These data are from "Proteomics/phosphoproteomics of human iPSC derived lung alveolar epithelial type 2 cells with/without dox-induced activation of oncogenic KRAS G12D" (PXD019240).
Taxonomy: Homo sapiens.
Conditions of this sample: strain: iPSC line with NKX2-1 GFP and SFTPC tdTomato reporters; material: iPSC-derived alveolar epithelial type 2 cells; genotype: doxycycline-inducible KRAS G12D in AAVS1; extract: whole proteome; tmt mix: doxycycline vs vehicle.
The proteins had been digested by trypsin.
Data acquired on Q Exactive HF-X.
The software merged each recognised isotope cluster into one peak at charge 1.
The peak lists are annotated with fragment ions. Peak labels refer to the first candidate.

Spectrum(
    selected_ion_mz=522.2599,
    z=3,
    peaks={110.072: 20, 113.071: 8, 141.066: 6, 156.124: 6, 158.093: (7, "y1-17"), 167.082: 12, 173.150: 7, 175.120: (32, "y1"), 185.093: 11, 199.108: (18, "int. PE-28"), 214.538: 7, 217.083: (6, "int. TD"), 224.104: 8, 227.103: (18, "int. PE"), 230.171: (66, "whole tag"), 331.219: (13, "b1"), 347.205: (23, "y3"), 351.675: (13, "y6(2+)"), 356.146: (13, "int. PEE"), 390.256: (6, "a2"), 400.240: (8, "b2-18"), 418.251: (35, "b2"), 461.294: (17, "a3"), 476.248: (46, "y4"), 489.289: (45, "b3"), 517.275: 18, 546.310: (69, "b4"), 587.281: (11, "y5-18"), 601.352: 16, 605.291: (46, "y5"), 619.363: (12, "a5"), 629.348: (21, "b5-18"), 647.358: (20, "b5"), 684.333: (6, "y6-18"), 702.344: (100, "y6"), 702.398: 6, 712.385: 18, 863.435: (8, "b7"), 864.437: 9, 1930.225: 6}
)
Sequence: (tmt)-TSAGTTDPEEATR 99%
Modified residues: a TMT 6/10/11-plex tag on the N-terminus | Formula: C60[13C]4H106N17[15N]O27 | Precursor error: -0.0 ppm | Measured neutral mass: 1563.758 Da | Order taken from the database: T6-D7, A11-T12